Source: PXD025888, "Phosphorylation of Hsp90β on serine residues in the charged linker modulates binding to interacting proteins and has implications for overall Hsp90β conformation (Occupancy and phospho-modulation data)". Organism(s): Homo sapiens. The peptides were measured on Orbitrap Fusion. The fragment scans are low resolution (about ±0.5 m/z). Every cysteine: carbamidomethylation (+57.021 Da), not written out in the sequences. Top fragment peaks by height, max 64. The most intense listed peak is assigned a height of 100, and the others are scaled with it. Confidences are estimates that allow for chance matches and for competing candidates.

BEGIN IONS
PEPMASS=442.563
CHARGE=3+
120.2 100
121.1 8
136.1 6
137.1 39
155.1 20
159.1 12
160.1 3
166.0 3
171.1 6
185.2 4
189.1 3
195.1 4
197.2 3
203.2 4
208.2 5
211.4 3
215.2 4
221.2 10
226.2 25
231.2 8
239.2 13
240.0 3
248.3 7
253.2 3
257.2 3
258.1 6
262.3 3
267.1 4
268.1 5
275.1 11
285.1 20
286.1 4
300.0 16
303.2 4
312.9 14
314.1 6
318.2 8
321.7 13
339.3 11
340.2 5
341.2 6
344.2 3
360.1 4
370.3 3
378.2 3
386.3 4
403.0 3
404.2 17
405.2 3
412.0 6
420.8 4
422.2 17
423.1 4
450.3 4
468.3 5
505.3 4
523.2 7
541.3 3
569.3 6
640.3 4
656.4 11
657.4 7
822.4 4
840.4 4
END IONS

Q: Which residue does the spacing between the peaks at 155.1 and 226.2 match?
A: gap=71.1; residue=alanine (A); residue mass=71.0

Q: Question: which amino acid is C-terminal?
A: Lysine [K].

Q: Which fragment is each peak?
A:
- y1 +K[Label:13C(6)15N(2)], 155.1
- y2 +A, 226.2
- y3 +I, 339.3
- y4 +E, 468.3
- y5 +T, 569.3
- y6 +S, 656.4
- b3 +FHH, 422.2
- b4 +T, 523.2
- y1-18, 137.1
- y2-18, 208.2
- y4-18, 450.3
- b2-18, 267.1
- b3-18, 404.2
- b4-18, 505.3
- b7-18, 840.4
- a2, 257.2
- b2 or y5^2, 285.1
- Imm-F, 120.2
- b3-18 iso1, 405.2
- b3 iso1, 423.1

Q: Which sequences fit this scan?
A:
1) FHHTFSTEIAK[Label:13C(6)15N(2)] - 0.99

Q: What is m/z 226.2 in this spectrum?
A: The ion y2 accounts for m/z 226.2: the last 2 residues (AK), charge 1+.

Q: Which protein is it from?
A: Protein disulfide-isomerase A4 (PDIA4, P13667), residues 336 to 346.